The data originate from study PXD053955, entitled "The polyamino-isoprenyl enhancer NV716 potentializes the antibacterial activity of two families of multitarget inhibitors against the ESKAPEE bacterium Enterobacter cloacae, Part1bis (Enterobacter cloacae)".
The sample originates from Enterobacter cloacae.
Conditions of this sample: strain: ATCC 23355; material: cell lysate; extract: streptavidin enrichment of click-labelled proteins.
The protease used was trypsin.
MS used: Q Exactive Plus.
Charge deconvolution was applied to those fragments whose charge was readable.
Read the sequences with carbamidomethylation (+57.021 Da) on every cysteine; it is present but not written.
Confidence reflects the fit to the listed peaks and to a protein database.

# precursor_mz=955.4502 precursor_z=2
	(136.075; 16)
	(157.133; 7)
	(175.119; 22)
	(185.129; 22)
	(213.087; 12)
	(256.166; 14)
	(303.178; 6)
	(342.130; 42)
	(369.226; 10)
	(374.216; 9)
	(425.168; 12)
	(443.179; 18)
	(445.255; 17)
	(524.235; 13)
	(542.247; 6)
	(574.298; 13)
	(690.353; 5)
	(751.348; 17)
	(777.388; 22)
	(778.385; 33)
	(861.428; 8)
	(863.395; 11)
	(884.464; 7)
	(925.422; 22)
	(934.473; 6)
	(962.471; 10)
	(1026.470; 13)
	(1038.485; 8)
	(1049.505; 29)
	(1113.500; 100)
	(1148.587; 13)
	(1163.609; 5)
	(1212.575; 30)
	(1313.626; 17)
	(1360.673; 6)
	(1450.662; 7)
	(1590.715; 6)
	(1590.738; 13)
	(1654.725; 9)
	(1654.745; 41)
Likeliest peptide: IAAPDETVSTM[Oxidation]GFEAAQR (prob. 0.90); alternatively IAAPDETVSTMGYEAAQR (prob. 0.10)
Modifications: oxidation on M11
Molecular formula: C80H128N22O30S
Theoretical neutral mass: 1908.8887 Da
Intensity explained: 78%
Protein's organism: Enterobacter cloacae
Observed mass: 1908.886 Da
Peak labels (first sequence): y1 +R at 175.119, y2 +Q at 303.178, y3 +A at 374.216, y4 +A at 445.255, y5 +E at 574.298, y7 +GF at 778.385, y8 +M[Oxidation] at 925.422, y9 +T at 1026.470, y10 +S at 1113.500, y11 +V at 1212.575, y12 +T at 1313.626, y15 +PDE at 1654.745, y16^2 +A at 863.395, b2 +IA at 185.129, b3 +A at 256.166, y8-CH4SO at 861.428, y9-CH4SO at 962.471, y10-CH4SO at 1049.505, y11-CH4SO at 1148.587, y15-CH4SO at 1590.738, a2 at 157.133, int(PD) at 213.087, int(PDE) at 342.130, int(PDET) at 443.179, int(PDETV) at 542.247